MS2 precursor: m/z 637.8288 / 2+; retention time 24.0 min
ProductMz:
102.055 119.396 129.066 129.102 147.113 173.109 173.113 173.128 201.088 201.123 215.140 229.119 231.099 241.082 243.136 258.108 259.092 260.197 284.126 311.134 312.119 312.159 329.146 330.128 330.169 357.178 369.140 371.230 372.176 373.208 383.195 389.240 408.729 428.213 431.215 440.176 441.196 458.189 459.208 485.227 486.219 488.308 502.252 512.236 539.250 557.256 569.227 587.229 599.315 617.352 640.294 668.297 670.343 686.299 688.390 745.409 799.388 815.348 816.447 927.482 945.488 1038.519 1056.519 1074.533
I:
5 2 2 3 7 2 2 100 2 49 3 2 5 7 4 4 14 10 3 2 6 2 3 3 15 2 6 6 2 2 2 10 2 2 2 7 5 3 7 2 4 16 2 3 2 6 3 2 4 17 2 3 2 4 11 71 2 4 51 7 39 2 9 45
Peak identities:
Imm-E	102.06
int AG	129.07
y1-H2O	129.10
y1	147.11
a2	173.13
int EA	201.09
b2	201.12
int LE-CO	215.14
int EV	229.12
int EE-CO	231.10
int EE-H2O	241.08
int LE	243.14
int EAG	258.11
int EE	259.09
y2	260.20
int EEA-H2O	312.12
b3-H2O	312.16
int EAGA	329.15
int EEA	330.13
b3	330.17
int GAEV	357.18
y3-H2O	371.23
int LEE	372.18
y7^2+	373.21
y3	389.24
y8^2+	408.73
a4	431.22
b4-H2O	441.20
b4	459.21
y4	488.31
b5-H2O	512.24
y5	617.35
b7-H2O	640.29
y6	688.39
y7	745.41
y8	816.45
y9-H2O	927.48
y9	945.49
y10-H2O	1056.52
y10	1074.53
Matches:
* SLEEAGAEVELK, probability 0.99
Formula: C54H91N13O22
Calculated mass: 1273.6402 Da
Precursor error: +2.3 ppm
Share of listed intensity explained: 89%
Backbone bonds with an ion: 10 of 11
Organism: Cellulophaga lytica
Precursor neutral mass: 1273.643 Da
Residues the ladder does not order: S1-L2

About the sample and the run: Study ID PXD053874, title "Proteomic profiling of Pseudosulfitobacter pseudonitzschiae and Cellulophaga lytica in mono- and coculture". The study's record names Cellulophaga lytica and Pseudosulfitobacter pseudonitzschiae. Digested with trypsin. The mass spectrometer used was Orbitrap Exploris 480, with HCD as the fragmentation method.